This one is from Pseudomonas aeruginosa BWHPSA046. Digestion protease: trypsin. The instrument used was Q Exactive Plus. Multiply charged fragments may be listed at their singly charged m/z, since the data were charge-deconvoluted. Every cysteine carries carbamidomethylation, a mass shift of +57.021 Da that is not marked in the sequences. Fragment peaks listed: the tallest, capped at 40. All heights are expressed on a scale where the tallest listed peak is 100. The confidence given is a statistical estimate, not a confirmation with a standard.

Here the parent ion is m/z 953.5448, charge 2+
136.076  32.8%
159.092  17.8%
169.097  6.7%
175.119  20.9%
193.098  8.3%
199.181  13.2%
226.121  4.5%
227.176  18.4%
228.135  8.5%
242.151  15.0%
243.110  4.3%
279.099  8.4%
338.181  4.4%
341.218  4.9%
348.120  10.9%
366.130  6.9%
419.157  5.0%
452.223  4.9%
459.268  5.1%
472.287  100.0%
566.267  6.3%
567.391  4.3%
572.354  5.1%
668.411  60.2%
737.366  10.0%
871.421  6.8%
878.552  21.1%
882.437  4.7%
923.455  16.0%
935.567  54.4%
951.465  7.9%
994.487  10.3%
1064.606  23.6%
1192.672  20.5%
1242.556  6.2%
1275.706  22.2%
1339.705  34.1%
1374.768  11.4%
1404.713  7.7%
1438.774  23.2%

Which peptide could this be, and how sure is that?
#1 LILQVM[Oxidation]QEGPLPVPSIR	99%

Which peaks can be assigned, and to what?
472.287 y4; 668.411 y6; 935.567 y9; 1339.705 y12; 1064.606 y10; 1438.774 y13; 1275.706 y12-CH4SO; 878.552 y8; 175.119 y1; 1192.672 y11; 227.176 b2; 242.151 int LQ; 199.181 a2; 1374.768 y13-CH4SO; 228.135 int QV; 341.218 int LQV; 567.391 b5

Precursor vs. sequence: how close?
The calculated m/z is 953.5452, so the error is -0.4 ppm.

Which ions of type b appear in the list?
b2 and b5.